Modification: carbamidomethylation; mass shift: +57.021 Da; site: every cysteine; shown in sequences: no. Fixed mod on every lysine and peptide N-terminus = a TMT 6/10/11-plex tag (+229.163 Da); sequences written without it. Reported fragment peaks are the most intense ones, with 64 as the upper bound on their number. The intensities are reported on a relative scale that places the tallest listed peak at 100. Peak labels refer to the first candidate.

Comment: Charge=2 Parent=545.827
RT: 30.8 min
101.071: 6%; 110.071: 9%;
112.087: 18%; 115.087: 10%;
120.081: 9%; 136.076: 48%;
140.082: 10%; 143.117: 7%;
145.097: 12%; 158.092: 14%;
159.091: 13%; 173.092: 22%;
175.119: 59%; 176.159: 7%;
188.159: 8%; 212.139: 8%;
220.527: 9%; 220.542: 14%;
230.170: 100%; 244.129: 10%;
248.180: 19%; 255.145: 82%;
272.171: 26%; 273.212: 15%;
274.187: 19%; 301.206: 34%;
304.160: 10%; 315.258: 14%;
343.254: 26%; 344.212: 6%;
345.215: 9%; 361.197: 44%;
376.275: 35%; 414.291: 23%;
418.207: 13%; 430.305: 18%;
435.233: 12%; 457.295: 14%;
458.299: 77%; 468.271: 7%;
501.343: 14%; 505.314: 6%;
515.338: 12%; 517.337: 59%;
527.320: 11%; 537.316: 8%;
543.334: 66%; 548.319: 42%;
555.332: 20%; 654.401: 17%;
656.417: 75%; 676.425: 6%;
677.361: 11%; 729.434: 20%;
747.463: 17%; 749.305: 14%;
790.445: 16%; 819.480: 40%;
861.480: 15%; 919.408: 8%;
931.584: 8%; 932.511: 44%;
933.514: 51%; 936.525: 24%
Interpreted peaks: {"175.119": "y1 +R", "272.171": "y2 +P", "435.233": "y3 +Y", "548.319": "y4 +I", "677.361": "y5 +E", "790.445": "y6 +I", "301.206": "b1 +A", "414.291": "b2 +I", "543.334": "b3 +E", "656.417": "b4 +I", "819.480": "b5 +Y", "158.092": "y1-17", "255.145": "y2-17", "418.207": "y3-17", "273.212": "a1", "515.338": "a3", "537.316": "parent-17(2+)", "112.087": "R-17 immonium", "136.076": "Y immonium", "230.170": "cleaved tag"}
ID: AIEIYPR [0.99]
PTMs: only the fixed ones
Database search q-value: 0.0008

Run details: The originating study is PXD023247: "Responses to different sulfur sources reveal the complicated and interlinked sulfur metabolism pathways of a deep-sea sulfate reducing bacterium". organism=Oceanidesulfovibrio marinus. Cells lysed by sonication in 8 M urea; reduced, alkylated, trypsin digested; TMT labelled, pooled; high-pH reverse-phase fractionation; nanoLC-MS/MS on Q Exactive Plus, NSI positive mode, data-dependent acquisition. Sample conditions: run type: fraction series; strain: CS1; material: cells. Proteolytic enzyme: trypsin. Instrument: Q Exactive Plus (fragmentation by HCD).